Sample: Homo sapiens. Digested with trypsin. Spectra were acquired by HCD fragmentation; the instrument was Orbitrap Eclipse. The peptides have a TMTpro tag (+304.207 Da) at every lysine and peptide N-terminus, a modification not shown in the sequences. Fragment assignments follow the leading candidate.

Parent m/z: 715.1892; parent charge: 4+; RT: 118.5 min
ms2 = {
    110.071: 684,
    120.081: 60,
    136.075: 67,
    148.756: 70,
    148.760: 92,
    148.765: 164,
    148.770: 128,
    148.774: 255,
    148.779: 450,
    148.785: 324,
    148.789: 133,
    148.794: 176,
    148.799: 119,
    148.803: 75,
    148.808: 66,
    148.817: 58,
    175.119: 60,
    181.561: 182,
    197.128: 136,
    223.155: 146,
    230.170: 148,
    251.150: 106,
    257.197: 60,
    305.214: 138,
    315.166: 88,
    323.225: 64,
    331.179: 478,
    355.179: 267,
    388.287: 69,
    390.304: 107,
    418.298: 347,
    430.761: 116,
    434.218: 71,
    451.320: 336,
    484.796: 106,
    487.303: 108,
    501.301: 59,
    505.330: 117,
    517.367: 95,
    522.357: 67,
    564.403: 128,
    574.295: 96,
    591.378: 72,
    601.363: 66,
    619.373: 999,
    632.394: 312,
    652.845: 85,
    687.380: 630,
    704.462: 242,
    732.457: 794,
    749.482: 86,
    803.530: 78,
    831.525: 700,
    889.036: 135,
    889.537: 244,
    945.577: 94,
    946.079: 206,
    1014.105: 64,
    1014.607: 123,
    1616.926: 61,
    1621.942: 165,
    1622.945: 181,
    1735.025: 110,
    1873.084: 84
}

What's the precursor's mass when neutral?
2856.728 Da [(m/z − 1.00728) × 4].

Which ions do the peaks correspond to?
451.320 is y1 | 564.403 is y2 | 749.482 is y4 | 889.036 is y13++ | 945.577 is y14++ | 1014.105 is y15++ | 418.298 is b1 | 505.330 is b2 | 619.373 is b3 | 732.457 is b4 | 831.525 is b5 | 484.796 is b6++ | 601.363 is b3-H2O | 390.304 is a1 | 591.378 is a3 | 704.462 is a4 | 803.530 is a5 | 223.155 is int. HI-CO | 251.150 is int. HI | 315.166 is int. SNI | 110.071 is H immonium | 120.081 is F immonium | 305.214 is whole tag | 889.537 is y13++ iso1 | 946.079 is y14++ iso1 | 1014.607 is y15++ iso1

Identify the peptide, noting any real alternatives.
- ISNIVHISNLVRPFTLGQLK, almost certain

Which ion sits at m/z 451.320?
The peak at m/z 451.320 is the ion y1, which here means the last residue (K), charge 1+.